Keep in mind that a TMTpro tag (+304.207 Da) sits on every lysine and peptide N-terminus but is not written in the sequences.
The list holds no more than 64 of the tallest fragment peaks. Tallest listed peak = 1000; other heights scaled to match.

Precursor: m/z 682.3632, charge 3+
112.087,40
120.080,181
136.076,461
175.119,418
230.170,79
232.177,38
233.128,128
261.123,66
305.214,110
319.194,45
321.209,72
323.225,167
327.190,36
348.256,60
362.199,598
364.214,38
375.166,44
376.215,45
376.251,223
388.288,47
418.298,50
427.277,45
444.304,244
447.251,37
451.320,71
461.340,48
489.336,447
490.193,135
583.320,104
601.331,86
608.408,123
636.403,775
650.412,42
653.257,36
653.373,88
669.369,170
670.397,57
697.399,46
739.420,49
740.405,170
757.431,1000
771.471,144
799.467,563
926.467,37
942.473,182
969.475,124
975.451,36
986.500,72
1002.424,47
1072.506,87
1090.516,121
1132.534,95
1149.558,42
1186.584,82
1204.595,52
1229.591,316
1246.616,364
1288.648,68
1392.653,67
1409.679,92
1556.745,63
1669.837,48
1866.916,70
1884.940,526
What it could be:
1. ALFYPYNDSPELRR [99%]
Calculated monoisotopic mass: 2044.0703 Da
Precursor mass error: -1.2 ppm
Intensity explained: 70%
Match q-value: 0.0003
Neutral mass: 2044.068 Da
Stretches of unproven order: N7-D8, P10-E11, L12-R13
Labelled peaks: 175.119: y1; 444.304: y3; 670.397: y5; 757.431: y6; 986.500: y8; 1149.558: y9; 1246.616: y10; 1409.679: y11; 1556.745: y12; 1669.837: y13; 376.251: b1; 489.336: b2; 636.403: b3; 799.467: b4; 1288.648: b8; 427.277: y3-17; 653.373: y5-17; 327.190: y5-17(2+); 739.420: y6-18; 740.405: y6-17; 969.475: y8-17; 1132.534: y9-17; 1229.591: y10-17; 1392.653: y11-17; 348.256: a1; 461.340: a2; 608.408: a3; 771.471: a4; 233.128: internal YP-28; 261.123: internal YP; 375.166: internal PYN; 490.193: internal PYND; 112.087: immonium R-17; 120.080: immonium F; 136.076: immonium Y; 305.214: intact tag

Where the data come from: Sample species: Mus musculus. Protease used: trypsin. The mass spectrometer was Orbitrap Fusion Lumos.